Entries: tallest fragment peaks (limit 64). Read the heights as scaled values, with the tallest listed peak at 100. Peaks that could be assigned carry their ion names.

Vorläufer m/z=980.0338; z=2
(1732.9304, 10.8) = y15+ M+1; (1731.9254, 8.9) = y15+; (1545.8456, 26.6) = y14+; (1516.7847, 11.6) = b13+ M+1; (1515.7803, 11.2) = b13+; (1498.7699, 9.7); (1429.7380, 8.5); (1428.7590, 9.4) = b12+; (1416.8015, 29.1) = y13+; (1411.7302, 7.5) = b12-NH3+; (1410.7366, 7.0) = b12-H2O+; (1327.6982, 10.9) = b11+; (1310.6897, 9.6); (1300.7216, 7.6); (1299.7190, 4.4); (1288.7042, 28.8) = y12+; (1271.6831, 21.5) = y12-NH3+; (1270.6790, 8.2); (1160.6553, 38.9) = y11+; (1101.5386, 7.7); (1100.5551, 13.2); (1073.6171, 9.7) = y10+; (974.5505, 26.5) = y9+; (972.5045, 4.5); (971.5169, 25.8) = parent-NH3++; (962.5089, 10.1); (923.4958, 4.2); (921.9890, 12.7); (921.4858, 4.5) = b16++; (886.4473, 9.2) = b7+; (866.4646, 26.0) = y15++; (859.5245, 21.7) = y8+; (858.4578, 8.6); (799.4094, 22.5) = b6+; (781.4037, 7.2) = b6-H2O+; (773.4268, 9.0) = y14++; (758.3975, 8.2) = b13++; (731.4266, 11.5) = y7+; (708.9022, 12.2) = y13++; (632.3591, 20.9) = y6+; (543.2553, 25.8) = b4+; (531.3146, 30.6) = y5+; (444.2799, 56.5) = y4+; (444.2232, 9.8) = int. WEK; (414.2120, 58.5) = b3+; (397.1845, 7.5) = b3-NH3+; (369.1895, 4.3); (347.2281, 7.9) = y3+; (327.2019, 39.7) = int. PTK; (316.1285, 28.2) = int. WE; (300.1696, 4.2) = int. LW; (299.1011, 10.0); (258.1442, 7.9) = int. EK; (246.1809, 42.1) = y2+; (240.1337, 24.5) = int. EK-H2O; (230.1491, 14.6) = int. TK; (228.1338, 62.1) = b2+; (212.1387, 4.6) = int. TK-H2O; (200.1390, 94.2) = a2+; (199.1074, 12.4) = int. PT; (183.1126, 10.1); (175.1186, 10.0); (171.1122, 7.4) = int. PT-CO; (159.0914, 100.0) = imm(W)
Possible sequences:
- NLWEKQSVDKVTSPTKV: 0.99
Mods: none
Calculated monoisotopic mass: 1958.0473 Da
Error: +2.9 ppm
Bond coverage: 15 of 16
Protein: Caldesmon (CALD1, Q05682)
Location: 777-793
Taxon: Homo sapiens
Observed mass: 1958.053 Da

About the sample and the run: The sample was prepared from Homo sapiens. Sample conditions: clinical group: rheumatoid arthritis; material: CD14+ monocytes; method: LC-MS/MS Q Exactive. Dissociation method: HCD.